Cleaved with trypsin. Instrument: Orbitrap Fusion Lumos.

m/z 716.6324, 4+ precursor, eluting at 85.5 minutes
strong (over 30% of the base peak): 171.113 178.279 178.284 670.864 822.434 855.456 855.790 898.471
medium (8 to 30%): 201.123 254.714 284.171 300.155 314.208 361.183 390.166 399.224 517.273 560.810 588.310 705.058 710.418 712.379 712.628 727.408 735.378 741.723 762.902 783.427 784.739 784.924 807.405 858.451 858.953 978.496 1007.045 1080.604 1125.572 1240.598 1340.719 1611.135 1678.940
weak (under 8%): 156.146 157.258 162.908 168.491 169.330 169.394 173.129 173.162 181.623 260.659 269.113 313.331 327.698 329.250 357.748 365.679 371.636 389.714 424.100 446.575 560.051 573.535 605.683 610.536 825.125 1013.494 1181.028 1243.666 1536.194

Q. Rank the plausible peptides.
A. GLEVIEAHWLFDIPYEQIDVVLHK, 0.99

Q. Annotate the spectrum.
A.
| m/z | ion |
|---|---|
| 284.171 | y2 |
| 710.418 | y6 |
| 1080.604 | y9 |
| 1243.666 | y10 |
| 1340.719 | y11 |
| 670.864 | y11^2 |
| 727.408 | y12^2 |
| 784.924 | y13^2 |
| 858.451 | y14^2 |
| 741.723 | y18^3 |
| 784.739 | y19^3 |
| 822.434 | y20^3 |
| 855.456 | y21^3 |
| 898.471 | y22^3 |
| 171.113 | b2 |
| 300.155 | b3 |
| 399.224 | b4 |
| 390.166 | int(PYE) |
| 855.790 | y21^3+i |
| 858.953 | y14^2+i |